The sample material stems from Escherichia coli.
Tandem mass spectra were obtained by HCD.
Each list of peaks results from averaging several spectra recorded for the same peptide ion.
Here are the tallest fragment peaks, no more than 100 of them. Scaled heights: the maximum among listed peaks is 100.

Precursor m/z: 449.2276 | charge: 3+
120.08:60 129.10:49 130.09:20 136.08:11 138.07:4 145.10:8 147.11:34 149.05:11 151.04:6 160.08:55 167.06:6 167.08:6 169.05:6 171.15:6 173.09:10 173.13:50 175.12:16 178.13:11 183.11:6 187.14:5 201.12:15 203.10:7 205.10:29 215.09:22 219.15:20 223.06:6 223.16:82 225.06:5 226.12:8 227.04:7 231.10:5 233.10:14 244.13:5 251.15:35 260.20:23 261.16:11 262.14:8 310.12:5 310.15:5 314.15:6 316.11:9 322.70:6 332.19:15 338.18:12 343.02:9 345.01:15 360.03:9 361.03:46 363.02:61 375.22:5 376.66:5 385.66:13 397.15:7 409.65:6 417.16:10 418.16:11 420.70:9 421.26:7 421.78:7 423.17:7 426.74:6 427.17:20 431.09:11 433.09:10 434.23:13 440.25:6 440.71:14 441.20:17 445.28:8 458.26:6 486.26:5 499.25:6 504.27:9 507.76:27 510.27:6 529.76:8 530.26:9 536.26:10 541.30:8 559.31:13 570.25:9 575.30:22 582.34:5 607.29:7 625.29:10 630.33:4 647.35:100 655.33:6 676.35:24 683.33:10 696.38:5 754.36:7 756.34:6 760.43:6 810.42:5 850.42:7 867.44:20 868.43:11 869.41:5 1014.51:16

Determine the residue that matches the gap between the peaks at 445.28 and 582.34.
The gap equals 137.06 and corresponds to histidine (H), which has a residue mass of 137.06.

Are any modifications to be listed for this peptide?
No reportable modification.

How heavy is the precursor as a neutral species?
1344.661 Da, from (m/z − 1.00728) × 3.

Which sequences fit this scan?
MTVFGNNHIANK, very high, 99%

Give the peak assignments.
[(120.08, "F immonium"), (129.10, "y1-H2O"), (147.11, "y1"), (205.10, "a2"), (215.09, "b2-H2O"), (130.09, "y1-NH3"), (867.44, "y8"), (332.19, "y3"), (233.10, "b2"), (434.23, "y8²⁺"), (261.16, "y2"), (536.26, "b5"), (445.28, "y4"), (423.17, "int(GNNH)"), (850.42, "y8-NH3"), (314.15, "b3-H2O"), (582.34, "y5"), (810.42, "y7"), (244.13, "y2-NH3"), (696.38, "y6")]

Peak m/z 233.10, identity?
m/z: 233.10 | Ion: b2 | Description: the first 2 residues (MT), charge 1+

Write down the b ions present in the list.
b2 and b5.

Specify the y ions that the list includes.
y1, y2, y3, y4, y5, y6, y7 and y8.